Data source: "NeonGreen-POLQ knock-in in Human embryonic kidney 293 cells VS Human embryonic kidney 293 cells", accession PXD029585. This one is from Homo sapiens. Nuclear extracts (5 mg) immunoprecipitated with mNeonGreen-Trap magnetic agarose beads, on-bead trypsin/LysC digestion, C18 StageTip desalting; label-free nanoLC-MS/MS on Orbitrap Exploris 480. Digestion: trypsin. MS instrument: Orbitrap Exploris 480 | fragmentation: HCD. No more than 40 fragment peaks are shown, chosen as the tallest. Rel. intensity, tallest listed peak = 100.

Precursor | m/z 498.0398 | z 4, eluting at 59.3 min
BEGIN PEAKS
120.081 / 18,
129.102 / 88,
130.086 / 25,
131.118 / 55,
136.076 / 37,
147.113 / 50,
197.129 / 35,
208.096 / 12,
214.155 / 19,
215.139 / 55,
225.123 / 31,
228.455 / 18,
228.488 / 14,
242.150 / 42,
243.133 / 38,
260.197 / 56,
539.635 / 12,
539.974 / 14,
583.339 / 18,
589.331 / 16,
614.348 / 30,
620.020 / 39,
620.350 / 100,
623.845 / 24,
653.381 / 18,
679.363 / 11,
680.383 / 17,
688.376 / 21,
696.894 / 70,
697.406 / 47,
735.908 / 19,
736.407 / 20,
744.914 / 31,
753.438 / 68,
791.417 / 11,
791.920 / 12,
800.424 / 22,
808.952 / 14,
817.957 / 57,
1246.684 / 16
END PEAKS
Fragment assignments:
- y1-H2O, 129.102
- y2, 260.197
- y1, 147.113
- imm(Y), 136.076
- y1-NH3, 130.086
- b11++, 623.845
- b12++, 680.383
- b11, 1246.684
ID: KLTEADAYLQILIEQLK
Probability: 90%
Next best: none
Calculated mass: 1988.1194 Da | Mass error: +5.4 ppm | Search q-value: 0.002 | Protein: Oxysterol-binding protein-related protein 9 (OSBPL9, Q96SU4) | Position in protein: 122-138 | Precursor neutral mass: 1988.130 Da | Order taken from the database: K1-I11, I13-Q15